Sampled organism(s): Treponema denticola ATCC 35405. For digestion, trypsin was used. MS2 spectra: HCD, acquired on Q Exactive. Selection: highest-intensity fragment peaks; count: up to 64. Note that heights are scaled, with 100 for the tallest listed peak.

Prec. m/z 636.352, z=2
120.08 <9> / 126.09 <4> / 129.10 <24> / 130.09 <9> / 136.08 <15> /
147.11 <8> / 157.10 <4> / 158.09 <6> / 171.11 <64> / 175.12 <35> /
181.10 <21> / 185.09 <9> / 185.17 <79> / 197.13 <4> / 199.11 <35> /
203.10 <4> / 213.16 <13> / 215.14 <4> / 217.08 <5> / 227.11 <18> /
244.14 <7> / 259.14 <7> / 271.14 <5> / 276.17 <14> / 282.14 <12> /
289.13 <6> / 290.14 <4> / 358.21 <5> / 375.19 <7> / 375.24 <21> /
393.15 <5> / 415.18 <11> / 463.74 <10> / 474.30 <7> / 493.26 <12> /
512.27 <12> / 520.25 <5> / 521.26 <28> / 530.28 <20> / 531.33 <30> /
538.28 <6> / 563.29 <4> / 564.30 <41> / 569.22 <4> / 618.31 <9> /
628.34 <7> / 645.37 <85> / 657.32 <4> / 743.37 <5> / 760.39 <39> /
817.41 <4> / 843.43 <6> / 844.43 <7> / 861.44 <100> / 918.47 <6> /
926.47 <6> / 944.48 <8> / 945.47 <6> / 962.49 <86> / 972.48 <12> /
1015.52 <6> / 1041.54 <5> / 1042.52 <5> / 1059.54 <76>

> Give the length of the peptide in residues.
It contains 12 residues.

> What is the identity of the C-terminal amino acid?
Arginine, i.e. R.

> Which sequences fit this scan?
1. VIPTTDNGVVTR	0.99

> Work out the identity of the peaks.
129.10 is internal-GV-28, 157.10 is internal-GV, 158.09 is y1-17, 171.11 is internal-PT-28, 175.12 is y1, 181.10 is internal-PT-18, 185.09 is internal-TT-18, 185.17 is a2, 199.11 is internal-PT, 203.10 is internal-TT, 213.16 is b2, 217.08 is internal-TD, 259.14 is y2-17, 271.14 is internal-NGV, 276.17 is y2, 358.21 is y3-17, 375.24 is y3, 415.18 is internal-PTTD, 474.30 is y4, 530.28 is y10^2+, 531.33 is y5, 628.34 is y6-17, 645.37 is y6, 743.37 is y7-17, 760.39 is y7, 843.43 is y8-18, 861.44 is y8, 944.48 is y9-18, 945.47 is y9-17, 962.49 is y9, 1041.54 is y10-18, 1042.52 is y10-17, 1059.54 is y10